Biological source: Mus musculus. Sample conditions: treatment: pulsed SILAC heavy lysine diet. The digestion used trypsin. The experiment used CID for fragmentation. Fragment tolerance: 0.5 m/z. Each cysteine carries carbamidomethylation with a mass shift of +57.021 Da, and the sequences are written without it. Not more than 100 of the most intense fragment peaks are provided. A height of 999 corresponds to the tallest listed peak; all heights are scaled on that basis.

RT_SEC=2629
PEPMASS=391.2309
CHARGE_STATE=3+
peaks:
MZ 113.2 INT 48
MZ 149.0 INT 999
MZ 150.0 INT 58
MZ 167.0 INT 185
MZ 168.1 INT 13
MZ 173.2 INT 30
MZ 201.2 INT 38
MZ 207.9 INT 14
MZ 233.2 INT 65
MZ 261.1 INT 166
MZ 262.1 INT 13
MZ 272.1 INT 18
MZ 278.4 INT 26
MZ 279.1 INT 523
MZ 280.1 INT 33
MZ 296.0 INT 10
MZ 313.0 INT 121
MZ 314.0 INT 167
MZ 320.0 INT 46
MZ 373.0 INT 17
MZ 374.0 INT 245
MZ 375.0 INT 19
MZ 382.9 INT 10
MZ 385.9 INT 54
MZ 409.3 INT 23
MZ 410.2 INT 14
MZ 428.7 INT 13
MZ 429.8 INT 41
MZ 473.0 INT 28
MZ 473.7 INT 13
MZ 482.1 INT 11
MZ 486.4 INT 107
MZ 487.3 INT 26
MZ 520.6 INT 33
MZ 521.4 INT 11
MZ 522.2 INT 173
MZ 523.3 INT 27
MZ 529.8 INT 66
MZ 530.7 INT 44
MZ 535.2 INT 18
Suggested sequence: AEIIADK[+6.0201]QSGK[+6.0201] 0.80
Annotation:
149.0  y3++
486.4  y9++
201.2  b2+
314.0  b3+
279.1  y3-H2O+
409.3  b4-H2O+
173.2  a2+